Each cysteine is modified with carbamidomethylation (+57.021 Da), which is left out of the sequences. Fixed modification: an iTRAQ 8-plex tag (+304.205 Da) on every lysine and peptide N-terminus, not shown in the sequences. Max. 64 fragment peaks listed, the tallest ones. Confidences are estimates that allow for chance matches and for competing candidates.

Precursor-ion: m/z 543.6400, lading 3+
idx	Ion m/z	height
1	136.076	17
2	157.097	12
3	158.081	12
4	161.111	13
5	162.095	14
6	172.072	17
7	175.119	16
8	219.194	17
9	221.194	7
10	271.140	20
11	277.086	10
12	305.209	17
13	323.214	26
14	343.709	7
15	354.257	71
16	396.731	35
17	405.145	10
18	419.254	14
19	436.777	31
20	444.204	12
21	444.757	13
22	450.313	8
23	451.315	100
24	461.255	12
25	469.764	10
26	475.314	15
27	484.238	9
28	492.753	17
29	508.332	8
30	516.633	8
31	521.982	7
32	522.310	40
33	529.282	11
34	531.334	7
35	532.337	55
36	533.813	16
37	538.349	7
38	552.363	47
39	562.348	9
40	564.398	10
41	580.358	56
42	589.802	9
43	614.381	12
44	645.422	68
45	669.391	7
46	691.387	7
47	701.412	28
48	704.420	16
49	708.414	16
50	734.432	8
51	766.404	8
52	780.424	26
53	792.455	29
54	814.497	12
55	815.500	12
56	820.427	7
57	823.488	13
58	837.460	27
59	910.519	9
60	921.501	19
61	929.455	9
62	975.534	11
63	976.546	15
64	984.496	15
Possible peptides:
1. NLLM(ox)EQEK (firm, 99%)
Modified residues: oxidation on M4
Intensity explained: 42%
Cleavages seen: 7 of 7
Source protein: ABC transporter domain-containing protein (PTTT1_LOCUS45884, A0A8J9SFW7)
Residues: 83-90
Protein's organism: Phaeodactylum tricornutum
Observed mass: 1627.898 Da
Residues whose order the peaks leave open: none
Fragment assignments: 305.209: tag ion; 405.145: internal M(ox)EQ; 419.254: b1; 451.315: y1; 484.238: y5-NH3 2+; 492.753: y5 2+; 522.310: parent-CH4SO 3+; 532.337: b2; 562.348: y2-H2O; 580.358: y2; 645.422: b3; 691.387: y3-NH3; 708.414: y3; 792.455: b4; 820.427: y4-NH3; 837.460: y4; 921.501: b5; 984.496: y5

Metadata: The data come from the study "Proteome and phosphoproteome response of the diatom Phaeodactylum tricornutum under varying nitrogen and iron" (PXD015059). This sample is of Phaeodactylum tricornutum origin. Conditions of this sample: material: cells. Enzymatic digestion was performed using trypsin. Note that the instrument was LTQ Orbitrap Velos.